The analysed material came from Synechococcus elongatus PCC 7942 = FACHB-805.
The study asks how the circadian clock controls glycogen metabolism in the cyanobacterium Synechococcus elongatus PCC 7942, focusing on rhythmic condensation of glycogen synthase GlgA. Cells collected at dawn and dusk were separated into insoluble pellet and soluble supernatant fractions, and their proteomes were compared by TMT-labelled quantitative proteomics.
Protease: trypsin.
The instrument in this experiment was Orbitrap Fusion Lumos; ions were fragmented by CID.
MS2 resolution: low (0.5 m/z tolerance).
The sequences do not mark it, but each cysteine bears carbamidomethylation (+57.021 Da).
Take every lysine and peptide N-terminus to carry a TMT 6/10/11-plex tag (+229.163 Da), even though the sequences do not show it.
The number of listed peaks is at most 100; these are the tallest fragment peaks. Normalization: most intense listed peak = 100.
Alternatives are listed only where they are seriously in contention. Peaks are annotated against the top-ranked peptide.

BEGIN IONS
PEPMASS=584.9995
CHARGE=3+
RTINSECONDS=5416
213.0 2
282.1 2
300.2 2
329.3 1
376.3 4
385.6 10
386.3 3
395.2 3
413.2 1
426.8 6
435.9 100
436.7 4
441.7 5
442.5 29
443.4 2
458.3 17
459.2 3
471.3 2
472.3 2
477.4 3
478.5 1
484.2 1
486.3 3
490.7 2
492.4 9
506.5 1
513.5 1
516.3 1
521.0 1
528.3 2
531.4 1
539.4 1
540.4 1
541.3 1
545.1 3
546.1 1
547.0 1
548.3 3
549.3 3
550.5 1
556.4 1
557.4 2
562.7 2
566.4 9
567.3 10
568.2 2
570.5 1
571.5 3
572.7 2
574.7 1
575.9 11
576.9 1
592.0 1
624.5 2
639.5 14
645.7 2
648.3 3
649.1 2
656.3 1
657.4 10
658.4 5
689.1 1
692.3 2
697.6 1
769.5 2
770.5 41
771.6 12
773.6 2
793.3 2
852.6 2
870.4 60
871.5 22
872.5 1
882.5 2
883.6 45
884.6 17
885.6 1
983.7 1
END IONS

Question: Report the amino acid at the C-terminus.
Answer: Arginine (R).

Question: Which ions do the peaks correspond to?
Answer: y7-H2O++ at 426.8; y7++ at 435.9; b6++ at 442.5; y3 at 458.3; y3 iso1 at 459.2; y8++ at 492.4; b8++ at 548.3; y4 at 571.5; b10-H2O++ at 639.5; b10++ at 648.3; b4 at 657.4; b5 at 770.5; b5 iso1 at 771.6; y6 at 773.6; y7-H2O at 852.6; y7 at 870.4; y7 iso1 at 871.5; b6 at 883.6; b6 iso1 at 884.6

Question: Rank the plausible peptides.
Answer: QLDALLPDSLPWR
Posterior probability: 99%

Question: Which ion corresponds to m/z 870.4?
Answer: It is y7 at m/z 870.4: the last 7 residues (PDSLPWR), charge 1+.

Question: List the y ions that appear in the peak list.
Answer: y3, y4, y6, y7 and y8.